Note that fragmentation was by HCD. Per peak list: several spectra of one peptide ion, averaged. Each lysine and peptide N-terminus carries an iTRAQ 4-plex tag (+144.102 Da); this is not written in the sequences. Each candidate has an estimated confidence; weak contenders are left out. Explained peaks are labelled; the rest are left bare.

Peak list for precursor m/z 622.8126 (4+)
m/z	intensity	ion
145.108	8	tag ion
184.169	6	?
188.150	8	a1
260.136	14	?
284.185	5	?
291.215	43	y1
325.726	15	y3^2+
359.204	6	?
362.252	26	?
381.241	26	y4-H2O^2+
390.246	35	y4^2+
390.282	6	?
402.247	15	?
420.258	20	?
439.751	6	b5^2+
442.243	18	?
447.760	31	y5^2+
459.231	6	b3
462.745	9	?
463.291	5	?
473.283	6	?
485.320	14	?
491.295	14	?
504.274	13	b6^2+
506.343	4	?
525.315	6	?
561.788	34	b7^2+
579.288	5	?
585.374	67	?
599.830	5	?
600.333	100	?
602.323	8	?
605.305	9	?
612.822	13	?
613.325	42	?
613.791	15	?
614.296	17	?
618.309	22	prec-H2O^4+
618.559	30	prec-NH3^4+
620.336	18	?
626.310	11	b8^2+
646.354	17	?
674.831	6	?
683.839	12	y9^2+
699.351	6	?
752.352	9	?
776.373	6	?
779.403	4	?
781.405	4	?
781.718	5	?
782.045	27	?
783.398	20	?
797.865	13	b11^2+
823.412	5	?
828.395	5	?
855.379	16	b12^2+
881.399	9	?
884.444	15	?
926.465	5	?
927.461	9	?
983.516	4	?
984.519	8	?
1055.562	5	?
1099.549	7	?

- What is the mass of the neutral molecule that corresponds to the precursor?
  Using (m/z − 1.00728) × 4, the mass is 2487.221 Da.

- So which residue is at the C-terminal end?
  K = lysine.

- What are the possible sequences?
  AENFKEDENNDDESKK
Chance of being right: 99%

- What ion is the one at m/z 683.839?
  For m/z 683.839, the assignment is y9^2+: the last 9 residues (ENNDDESKK), charge 2+.

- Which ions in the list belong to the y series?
  y1, y3, y4, y5 and y9.

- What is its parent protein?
  Bifunctional glucose-6-phosphate 1-dehydrogenase/6-phosphogluconolactonase (GluPho, Q8IKU0), residues 688 to 703.